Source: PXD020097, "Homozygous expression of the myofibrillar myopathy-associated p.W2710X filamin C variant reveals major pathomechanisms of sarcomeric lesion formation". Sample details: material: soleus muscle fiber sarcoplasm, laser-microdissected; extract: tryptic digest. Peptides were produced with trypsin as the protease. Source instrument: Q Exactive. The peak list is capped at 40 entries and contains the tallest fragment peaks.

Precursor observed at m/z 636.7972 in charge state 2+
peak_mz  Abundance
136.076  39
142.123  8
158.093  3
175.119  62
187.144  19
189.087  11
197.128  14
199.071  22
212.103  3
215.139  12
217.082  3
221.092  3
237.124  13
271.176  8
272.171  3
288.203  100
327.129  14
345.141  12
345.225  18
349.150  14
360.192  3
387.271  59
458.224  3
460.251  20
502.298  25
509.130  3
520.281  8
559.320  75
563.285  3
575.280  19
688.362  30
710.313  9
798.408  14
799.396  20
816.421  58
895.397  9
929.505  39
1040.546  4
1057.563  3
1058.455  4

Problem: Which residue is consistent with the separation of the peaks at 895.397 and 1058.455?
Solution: It works out to 163.058, which fits tyrosine (Y) (residue mass 163.063).

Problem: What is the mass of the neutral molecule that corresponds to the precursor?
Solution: 1271.580 Da, calculated as (m/z − 1.00728) × 2.

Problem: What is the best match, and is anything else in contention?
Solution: ITYGQC(+47.98)GDVLR
Estimated probability: 90%

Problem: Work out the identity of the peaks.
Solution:
  136.076 imm(Y)
  158.093 y(1)-NH3
  175.119 y(1)
  187.144 a(2)
  197.128 b(2)-H2O
  215.139 b(2)
  221.092 YG internal
  271.176 y(2)-NH3
  288.203 y(2)
  349.150 YGQ internal
  360.192 b(3)-H2O
  387.271 y(3)
  502.298 y(4)
  559.320 y(5)
  563.285 b(5)
  710.313 y(6)
  895.397 y(8)
  1058.455 y(9)

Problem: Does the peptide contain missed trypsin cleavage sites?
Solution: Count: 0.